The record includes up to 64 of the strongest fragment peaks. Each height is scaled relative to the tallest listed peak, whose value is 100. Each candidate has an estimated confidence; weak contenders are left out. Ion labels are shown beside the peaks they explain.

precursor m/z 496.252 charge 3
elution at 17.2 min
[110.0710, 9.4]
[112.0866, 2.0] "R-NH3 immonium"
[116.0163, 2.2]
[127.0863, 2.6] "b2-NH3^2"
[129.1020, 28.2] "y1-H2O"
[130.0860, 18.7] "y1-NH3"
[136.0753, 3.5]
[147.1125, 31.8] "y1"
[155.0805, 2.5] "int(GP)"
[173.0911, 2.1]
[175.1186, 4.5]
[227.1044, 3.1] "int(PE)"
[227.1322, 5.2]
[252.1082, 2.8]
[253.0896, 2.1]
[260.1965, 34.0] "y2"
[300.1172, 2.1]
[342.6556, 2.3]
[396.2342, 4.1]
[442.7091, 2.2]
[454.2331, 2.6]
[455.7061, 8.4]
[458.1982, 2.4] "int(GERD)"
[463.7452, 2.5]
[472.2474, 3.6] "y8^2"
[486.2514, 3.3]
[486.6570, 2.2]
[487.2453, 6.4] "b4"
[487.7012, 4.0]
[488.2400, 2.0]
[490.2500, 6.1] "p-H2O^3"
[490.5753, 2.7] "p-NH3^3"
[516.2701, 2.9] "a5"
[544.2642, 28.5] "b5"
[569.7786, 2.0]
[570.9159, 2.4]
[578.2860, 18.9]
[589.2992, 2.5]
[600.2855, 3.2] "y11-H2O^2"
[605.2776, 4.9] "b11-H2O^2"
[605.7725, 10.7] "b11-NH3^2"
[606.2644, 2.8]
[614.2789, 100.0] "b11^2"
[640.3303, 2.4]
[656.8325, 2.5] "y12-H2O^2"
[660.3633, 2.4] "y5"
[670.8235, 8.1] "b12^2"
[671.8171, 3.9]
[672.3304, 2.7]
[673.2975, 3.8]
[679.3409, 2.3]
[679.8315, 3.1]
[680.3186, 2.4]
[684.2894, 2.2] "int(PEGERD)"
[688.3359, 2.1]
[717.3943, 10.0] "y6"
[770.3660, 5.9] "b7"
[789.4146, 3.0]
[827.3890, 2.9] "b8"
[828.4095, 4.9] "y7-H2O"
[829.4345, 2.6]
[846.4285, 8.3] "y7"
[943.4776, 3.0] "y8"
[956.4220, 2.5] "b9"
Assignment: RLGC(cam)GPEGERDIK [secure, 99%]
Chemical formula: C60H103N21O21S
Calculated mass: 1485.7358 Da
Cleavages seen: 8 of 12
Residues whose order the peaks leave open: R1-C4, R10-D11

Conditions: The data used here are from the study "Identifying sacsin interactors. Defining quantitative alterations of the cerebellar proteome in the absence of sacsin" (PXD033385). Species in the dataset: Homo sapiens and Mus musculus. Conditions of this sample: strain: C57BL/6; material: cerebellum; genotype: wild type; extract: whole tissue lysate (8 M urea); method: Orbitrap Exploris 480. Protease: trypsin. The experiment used HCD for fragmentation.